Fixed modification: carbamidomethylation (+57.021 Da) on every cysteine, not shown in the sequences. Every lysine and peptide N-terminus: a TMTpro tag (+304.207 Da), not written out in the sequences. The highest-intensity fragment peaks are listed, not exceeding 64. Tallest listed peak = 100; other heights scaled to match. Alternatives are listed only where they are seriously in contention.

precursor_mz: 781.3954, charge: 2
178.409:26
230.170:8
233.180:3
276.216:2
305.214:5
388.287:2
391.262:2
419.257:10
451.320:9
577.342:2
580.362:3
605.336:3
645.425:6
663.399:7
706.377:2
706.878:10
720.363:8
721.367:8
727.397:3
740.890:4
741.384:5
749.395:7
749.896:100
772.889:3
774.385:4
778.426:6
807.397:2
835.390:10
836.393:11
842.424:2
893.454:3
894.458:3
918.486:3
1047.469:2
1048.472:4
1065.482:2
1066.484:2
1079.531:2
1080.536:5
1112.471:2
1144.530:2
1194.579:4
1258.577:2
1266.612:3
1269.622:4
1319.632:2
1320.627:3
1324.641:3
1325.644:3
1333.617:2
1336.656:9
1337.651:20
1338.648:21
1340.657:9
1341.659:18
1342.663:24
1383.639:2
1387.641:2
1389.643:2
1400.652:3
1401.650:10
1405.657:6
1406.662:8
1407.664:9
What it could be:
* NWDDM[+15.9949]EK [probable]
Mods: oxidation on M5
Molecular formula: C55[13C]14H106N12[15N]4O22S
Calculated mass: 1560.7739 Da
Precursor error: +1.5 ppm
Share of listed intensity explained: 19%
Backbone bonds with an ion: 6 of 6
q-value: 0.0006
Cleavage: one end was not made by the enzyme
Residues the ladder does not order: none
What each peak is: 451.32 y1 | 580.36 y2 | 727.40 y3 | 842.42 y4 | 419.26 b1 | 605.34 b2 | 720.36 b3 | 835.39 b4 | 663.40 y3-CH4SO | 778.43 y4-CH4SO | 893.45 y5-CH4SO | 1079.53 y6-CH4SO | 1047.47 b6-CH4SO | 391.26 a1 | 577.34 a2 | 807.40 a4 | 749.40 precursor-CH4SO^2+ | 305.21 intact tag | 894.46 y5-CH4SO iso1

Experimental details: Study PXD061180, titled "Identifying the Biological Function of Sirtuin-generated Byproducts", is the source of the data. In terms of species, the sample is from Homo sapiens. Conditions of this sample: strain: HCT116; material: cell lysate; extract: soluble fraction after 48-58 °C heat gradient; multiplexed treatments: water control, O-acetyl-ADP-ribose, ADP-ribose, nicotinamide, NAD, AMP (1 mM each). Digested with trypsin. MS/MS on Orbitrap Fusion Lumos, fragmentation by HCD.